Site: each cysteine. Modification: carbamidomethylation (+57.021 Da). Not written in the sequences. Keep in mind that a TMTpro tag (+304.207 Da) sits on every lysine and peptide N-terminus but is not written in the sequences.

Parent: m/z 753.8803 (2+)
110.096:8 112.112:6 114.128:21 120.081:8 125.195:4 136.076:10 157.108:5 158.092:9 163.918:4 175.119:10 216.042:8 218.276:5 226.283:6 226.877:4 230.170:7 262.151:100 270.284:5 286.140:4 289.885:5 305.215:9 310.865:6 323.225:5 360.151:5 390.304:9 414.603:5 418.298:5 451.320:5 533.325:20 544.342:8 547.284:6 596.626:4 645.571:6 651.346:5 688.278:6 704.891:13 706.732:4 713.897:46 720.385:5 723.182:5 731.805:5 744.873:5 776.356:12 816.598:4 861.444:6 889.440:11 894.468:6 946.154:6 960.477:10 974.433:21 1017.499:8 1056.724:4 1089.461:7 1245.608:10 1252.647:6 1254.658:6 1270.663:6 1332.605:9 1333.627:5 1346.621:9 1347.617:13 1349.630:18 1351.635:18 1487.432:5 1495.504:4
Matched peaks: 175.12 = y1, 262.15 = y2, 547.28 = y5, 974.43 = y8, 1089.46 = y9, 418.30 = b1, 533.33 = b2, 776.36 = b3, 889.44 = b4, 960.48 = b5, 1017.50 = b6, 1245.61 = b8, 157.11 = y1-18, 158.09 = y1-17, 360.15 = y3-17, 390.30 = a1, 861.44 = a4, 704.89 = parent-98(2+), 744.87 = parent-18(2+), 286.14 = internal-GLD, 136.08 = imm. Y, 216.04 = imm. Y(ph), 305.22 = cleaved tag
Peptide: IDY(+79.97)IAGLDSR
Reliability: 99%
Competing matches: n/a
Mods: phosphorylation on Y3; Mass error: +0.6 ppm; Bond coverage: 8 of 9; From protein: Adenine phosphoribosyltransferase (APRT, P07741); Precursor neutral mass: 1505.746 Da

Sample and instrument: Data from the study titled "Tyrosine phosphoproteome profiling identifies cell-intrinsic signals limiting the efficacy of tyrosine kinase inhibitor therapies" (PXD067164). The sample analysed here came from Homo sapiens. Conditions of this sample: material: cultured cancer cells; medium: RPMI-1640 with 10% FBS; extract: phosphotyrosine peptide immunoprecipitation then Fe-NTA enrichment. Proteins were cut into peptides with trypsin. Mass spectrometer Orbitrap Exploris 480, fragmentation HCD.